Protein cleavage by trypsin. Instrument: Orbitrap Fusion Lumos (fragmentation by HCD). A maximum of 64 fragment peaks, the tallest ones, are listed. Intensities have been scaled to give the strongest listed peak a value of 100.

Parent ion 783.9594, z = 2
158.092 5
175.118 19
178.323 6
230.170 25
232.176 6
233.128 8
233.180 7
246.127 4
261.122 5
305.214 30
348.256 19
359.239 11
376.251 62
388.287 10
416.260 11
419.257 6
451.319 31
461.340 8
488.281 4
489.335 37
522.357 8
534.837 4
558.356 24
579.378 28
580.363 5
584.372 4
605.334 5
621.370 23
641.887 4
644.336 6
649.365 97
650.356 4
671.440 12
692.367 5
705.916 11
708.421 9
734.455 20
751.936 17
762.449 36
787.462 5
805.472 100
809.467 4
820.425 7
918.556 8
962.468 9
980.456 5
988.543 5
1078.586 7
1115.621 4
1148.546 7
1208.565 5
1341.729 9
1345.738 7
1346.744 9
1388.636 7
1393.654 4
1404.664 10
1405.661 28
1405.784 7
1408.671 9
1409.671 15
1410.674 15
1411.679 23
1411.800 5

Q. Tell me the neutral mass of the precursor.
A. 1565.904 Da [(m/z − 1.00728) × 2].

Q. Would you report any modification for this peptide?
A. Modified: yes (a TMTpro tag on the N-terminus, carbamidomethylation on C3 and a TMTpro tag on K9).

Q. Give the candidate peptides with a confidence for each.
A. (tmtpro)-AIC(cam)IPEGAK(tmtpro) (prob. 99%)

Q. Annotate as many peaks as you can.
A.
y5: 805.472
b3: 649.365
b1: 376.251
b2: 489.335
b4: 762.449
y1: 451.319
whole tag: 305.214
y3: 579.378
a3: 621.370
a4: 734.455
a1: 348.256
y4: 708.421
a2: 461.340
y2: 522.357
y6: 918.556
y7: 1078.586
y5-H2O: 787.462
b6: 988.543
Likely interfering peptide: (tmtpro)-NWSQC(cam)VELAR [z=2] - y1 175.118, y3 359.239, y4 488.281, b2 605.334, b3 692.367, b4 820.425, y8 962.468, b5 980.456, y9 1148.546, b7 1208.565